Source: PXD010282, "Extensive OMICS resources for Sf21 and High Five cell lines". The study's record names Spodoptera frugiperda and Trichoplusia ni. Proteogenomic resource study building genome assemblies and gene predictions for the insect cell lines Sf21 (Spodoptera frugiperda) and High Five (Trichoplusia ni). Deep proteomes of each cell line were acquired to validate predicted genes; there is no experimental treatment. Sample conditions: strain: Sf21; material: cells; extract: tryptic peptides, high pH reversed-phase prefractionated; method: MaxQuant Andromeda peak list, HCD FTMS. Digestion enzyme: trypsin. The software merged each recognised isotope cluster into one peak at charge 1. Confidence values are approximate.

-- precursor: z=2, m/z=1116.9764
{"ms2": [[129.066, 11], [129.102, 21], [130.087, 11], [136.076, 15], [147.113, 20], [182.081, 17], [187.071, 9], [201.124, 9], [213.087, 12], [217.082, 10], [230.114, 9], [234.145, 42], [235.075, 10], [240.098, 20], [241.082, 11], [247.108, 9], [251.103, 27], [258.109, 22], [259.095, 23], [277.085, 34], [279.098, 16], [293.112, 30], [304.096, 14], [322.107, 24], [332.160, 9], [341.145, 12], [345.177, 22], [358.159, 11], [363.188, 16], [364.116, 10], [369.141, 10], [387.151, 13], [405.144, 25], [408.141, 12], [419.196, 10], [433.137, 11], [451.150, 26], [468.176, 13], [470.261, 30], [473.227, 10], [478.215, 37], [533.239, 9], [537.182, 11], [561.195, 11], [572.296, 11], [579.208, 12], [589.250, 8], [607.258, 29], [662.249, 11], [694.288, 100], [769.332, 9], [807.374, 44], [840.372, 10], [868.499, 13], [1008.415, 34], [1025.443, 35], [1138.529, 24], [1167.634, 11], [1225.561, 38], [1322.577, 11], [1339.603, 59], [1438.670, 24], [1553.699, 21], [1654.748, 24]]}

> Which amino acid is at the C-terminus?
The residue is lysine (K).

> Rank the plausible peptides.
SSM[Oxidation]EQTDVNSLW[Dioxidation]LSEDESK (confidence 90%)

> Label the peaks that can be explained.
y6 (694.288); y11 (1339.603); y7 (807.374); y2 (234.145); y10 (1225.561); y4 (478.215); y8 (1025.443); int. M[Oxidation]E (277.085); y8-NH3 (1008.415); y5 (607.258); b4 (451.150); int. M[Oxidation]EQ (405.144); b3 (322.107); y12 (1438.670); y9 (1138.529); y14 (1654.748); y3-H2O (345.177); b3-CH4SO (258.109); y1-H2O (129.102); y13 (1553.699); y1 (147.113); y3 (363.188); b3-H2O (304.096); b4-CH4SO (387.151); b5 (579.208); b4-H2O (433.137); b5-H2O (561.195); y11-NH3 (1322.577); y1-NH3 (130.087); b6-H2O (662.249); int. SM[Oxidation] (235.075); int. SLW[Dioxidation] (419.196); int. TD (217.082); int. SM[Oxidation]E (364.116); int. LW[Dioxidation] (332.160); int. NSLW[Dioxidation] (533.239); int. SL (201.124); int. QT (230.114); y5-H2O (589.250)

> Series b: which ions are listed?
b3, b4 and b5.

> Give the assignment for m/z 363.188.
m/z 363.188 represents y3, namely the last 3 residues (ESK), charge 1+.

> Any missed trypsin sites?
No, none.

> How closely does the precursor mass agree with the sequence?
The calculated m/z is 1116.9761, so the error is +0.3 ppm.